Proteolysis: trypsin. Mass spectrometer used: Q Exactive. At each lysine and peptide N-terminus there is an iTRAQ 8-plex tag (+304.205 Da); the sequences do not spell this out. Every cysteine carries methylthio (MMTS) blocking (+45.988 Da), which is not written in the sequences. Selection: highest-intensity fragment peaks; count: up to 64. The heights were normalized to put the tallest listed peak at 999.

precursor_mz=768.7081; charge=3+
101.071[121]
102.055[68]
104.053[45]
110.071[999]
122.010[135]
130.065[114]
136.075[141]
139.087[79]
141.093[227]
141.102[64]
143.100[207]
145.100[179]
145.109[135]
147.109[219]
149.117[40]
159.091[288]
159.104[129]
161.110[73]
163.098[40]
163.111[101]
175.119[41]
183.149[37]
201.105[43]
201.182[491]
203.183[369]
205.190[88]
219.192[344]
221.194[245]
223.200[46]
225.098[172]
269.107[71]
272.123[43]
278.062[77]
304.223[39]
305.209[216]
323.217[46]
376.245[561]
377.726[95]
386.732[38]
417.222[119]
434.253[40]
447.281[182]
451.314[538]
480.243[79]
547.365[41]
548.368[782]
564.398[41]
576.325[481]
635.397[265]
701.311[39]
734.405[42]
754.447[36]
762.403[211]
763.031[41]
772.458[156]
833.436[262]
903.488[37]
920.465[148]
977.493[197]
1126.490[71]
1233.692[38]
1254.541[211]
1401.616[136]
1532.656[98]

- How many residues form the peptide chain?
  A total of 15 residues.

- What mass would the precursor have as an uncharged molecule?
  2303.102 Da [(m/z − 1.00728) × 3].

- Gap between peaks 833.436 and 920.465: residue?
  Gap 87.029: serine (S), residue mass 87.032.

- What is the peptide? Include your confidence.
  #1 AAEWASGCQFMHSPK [confident, 99%]

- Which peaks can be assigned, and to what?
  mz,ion
451.314,y1 +K
548.368,y2 +P
635.397,y3 +S
772.458,y4 +H
386.732,y4++
903.488,y5 +M
376.245,b1 +A
447.281,b2 +A
576.325,b3 +E
762.403,b4 +W
833.436,b5 +A
920.465,b6 +S
977.493,b7 +G
1126.490,b8 +C
1254.541,b9 +Q
1401.616,b10 +F
1532.656,b11 +M
754.447,y4-H2O
377.726,y4-H2O++
734.405,a4
763.031,precursor-NH3+++
225.098,internal-HS
269.107,internal-MH
278.062,internal-CQ
101.071,imm. Q
102.055,imm. E
104.053,imm. M
110.071,imm. H
159.091,imm. W
305.209,intact tag